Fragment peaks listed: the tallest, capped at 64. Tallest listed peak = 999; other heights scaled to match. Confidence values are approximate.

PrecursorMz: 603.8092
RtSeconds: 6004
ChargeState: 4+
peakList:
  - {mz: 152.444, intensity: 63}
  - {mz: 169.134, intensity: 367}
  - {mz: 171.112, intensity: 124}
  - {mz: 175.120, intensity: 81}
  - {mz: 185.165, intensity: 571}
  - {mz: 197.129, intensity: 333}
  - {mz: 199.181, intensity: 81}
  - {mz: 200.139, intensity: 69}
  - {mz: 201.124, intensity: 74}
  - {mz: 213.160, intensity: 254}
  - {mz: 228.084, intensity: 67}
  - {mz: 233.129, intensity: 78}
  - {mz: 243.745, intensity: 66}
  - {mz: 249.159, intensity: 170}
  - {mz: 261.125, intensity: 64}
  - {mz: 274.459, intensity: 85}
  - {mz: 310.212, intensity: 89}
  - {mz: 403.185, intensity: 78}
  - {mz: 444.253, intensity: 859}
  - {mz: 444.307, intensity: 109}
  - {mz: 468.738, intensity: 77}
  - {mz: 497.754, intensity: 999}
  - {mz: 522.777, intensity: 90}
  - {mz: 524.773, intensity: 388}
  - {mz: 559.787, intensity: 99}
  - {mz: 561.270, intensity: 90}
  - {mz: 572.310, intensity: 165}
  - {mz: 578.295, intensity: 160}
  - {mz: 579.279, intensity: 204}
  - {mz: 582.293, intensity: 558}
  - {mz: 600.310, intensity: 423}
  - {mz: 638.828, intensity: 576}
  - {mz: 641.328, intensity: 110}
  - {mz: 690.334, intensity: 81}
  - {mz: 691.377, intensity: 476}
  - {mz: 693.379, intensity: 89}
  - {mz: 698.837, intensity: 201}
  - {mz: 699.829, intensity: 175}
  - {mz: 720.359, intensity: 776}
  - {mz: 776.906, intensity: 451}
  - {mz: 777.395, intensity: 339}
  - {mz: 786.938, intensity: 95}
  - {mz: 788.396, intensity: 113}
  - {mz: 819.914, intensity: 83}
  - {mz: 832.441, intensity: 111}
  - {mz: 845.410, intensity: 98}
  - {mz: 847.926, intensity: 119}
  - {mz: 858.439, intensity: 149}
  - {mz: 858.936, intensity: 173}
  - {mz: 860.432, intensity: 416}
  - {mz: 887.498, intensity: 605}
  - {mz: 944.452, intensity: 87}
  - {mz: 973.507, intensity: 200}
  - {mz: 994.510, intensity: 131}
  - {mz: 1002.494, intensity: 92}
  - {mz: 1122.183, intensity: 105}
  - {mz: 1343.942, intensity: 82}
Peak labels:
- y1, 175.12
- y3, 444.31
- y9^2, 524.77
- y10^2, 582.29
- y11^2, 638.83
- y12^2, 720.36
- y13^2, 776.91
- y14^2, 858.44
- b5, 600.31
- b7, 860.43
- b8, 973.51
- b9-18^2, 559.79
- a7, 832.44
- y14^2+i, 858.94
First choice: RLENSPYLYLDTETTGDRIR [0.90]
Elemental formula: C104H166N30O36
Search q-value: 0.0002
Source protein: DNA polymerase I (polA, O67779)
Species: Aquifex aeolicus
Precursor neutral mass: 2411.208 Da
Order not fixed by the main ion series: R1-S5, T12-D17, R18-I19

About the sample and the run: organism=Aquifex aeolicus. Proteolysis was carried out with trypsin. Instrument used: Q Exactive. Fragmentation used: HCD.